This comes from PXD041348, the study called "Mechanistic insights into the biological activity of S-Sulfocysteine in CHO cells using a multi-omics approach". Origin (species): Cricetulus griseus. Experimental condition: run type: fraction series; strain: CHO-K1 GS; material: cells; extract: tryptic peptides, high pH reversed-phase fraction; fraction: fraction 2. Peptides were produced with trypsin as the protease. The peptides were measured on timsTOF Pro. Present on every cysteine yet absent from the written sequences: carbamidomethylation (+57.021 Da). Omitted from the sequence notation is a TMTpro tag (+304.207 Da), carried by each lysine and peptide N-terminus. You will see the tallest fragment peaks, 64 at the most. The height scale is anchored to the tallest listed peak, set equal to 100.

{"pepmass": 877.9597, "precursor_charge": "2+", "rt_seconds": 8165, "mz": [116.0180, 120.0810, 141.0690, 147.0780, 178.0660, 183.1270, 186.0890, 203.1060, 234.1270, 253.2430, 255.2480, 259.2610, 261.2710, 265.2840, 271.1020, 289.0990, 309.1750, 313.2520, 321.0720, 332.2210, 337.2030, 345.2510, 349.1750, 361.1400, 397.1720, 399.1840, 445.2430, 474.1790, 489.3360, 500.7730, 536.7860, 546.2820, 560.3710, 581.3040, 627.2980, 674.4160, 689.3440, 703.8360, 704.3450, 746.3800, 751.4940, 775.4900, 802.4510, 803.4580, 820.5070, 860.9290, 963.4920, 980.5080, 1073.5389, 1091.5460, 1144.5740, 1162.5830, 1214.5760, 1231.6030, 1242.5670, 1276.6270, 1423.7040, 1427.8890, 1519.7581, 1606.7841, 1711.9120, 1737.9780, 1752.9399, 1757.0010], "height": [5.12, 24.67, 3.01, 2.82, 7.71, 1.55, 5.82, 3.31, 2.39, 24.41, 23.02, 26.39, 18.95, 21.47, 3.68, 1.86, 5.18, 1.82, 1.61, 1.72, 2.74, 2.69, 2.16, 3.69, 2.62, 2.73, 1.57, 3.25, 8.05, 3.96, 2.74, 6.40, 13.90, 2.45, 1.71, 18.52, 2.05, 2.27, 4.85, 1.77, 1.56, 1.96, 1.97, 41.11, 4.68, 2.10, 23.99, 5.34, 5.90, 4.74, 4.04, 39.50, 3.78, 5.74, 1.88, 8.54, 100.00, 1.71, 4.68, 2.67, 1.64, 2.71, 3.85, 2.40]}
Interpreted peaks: y3+ +ISI (332.2210); b2+ +AI (489.3360); b3+ +A (560.3710); b4+ +N (674.4160); b5+ +E (803.4580); b6+ +C (963.4920); b7+ +Q (1091.5460); b8+ +A (1162.5830); b9+ +N (1276.6270); b10+ +F (1423.7040); b7-H2O+ (1073.5389); b8-H2O+ (1144.5740); b11-NH3+ (1519.7581); b12-NH3+ (1606.7841); AN internal (186.0890); CQ internal (289.0990); CQAN internal (474.1790); immonium F (120.0810)
What it could be:
- AIANECQANFISI (prob. 0.99)
PTMs: only the fixed ones
Elemental formula: C70[13C]7H124N18[15N]2O24S
Precursor error: +3.1 ppm
Bond coverage: 9 of 12
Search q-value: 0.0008
Termini: one end was not made by the enzyme
Residues whose order the peaks leave open: A1-I2, I11-I13